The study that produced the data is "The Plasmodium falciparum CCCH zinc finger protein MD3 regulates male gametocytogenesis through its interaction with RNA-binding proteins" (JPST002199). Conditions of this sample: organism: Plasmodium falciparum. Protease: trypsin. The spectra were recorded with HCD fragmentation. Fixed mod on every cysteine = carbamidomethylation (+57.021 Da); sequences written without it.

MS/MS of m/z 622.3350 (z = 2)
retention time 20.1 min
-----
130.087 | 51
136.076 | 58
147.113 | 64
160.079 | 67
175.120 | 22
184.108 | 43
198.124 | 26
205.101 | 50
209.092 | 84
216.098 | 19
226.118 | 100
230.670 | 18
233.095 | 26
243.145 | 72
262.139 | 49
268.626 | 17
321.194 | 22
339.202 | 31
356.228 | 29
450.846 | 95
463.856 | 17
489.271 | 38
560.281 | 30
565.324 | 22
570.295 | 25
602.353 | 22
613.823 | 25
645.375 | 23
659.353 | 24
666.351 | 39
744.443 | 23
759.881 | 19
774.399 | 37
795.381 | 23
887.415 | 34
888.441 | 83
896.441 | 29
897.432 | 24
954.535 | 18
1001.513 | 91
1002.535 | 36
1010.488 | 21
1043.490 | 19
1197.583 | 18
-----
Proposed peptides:
- NKINGDINIDK (99%)
Precursor mass error: -1.1 ppm; Bond coverage: 7 of 10; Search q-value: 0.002
Ions assigned: 130.087 (y1-NH3), 147.113 (y1), 226.118 (b2-NH3), 243.145 (b2), 262.139 (y2), 339.202 (b3-NH3), 356.228 (b3), 489.271 (y4), 602.353 (y5), 613.823 (p-NH3^2+), 774.399 (y7), 888.441 (y8), 1001.513 (y9)